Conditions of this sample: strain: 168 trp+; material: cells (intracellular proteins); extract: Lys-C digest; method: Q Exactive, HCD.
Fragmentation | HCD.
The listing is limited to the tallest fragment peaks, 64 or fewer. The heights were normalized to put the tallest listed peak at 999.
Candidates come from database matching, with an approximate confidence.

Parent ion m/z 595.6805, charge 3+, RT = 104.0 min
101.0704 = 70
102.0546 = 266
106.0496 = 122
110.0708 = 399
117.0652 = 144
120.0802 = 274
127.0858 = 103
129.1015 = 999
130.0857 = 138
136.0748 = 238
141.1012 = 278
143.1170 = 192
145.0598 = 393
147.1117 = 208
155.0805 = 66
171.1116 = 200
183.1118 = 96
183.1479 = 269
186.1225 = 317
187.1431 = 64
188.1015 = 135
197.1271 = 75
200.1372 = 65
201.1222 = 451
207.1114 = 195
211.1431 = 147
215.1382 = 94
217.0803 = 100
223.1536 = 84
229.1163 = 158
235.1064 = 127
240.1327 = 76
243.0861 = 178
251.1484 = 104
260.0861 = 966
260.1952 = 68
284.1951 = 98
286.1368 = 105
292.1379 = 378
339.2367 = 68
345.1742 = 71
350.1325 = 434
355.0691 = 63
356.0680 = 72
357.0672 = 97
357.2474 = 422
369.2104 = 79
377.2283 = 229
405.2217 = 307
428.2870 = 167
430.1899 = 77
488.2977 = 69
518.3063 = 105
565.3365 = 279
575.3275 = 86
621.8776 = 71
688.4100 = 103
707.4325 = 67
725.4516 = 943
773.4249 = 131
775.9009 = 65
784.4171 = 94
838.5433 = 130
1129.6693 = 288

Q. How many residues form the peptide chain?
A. It has 18 residues.

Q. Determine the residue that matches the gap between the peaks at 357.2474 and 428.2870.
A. Observed 71.0396, residue mass 71.0371, matched to alanine (A).

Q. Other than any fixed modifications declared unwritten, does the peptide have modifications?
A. None.

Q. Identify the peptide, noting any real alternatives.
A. SGDLGILPGHIPTVAPLK (firm, 99%)

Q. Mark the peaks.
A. 129.1015 (y1-H2O) | 260.0861 (b3) | 725.4516 (y7) | 357.2474 (y3) | 110.0708 (immonium H) | 145.0598 (b2) | 292.1379 (internal PGH) | 405.2217 (internal LPGH) | 1129.6693 (y11) | 565.3365 (y11++) | 147.1117 (y1) | 428.2870 (y4) | 117.0652 (a2) | 130.0857 (y1-NH3) | 286.1368 (internal GDL) | 284.1951 (internal LGI) | 369.2104 (internal PTVA) | 430.1899 (b5) | 621.8776 (y12++) | 488.2977 (y9++) | 339.2367 (y3-H2O) | 260.1952 (y2)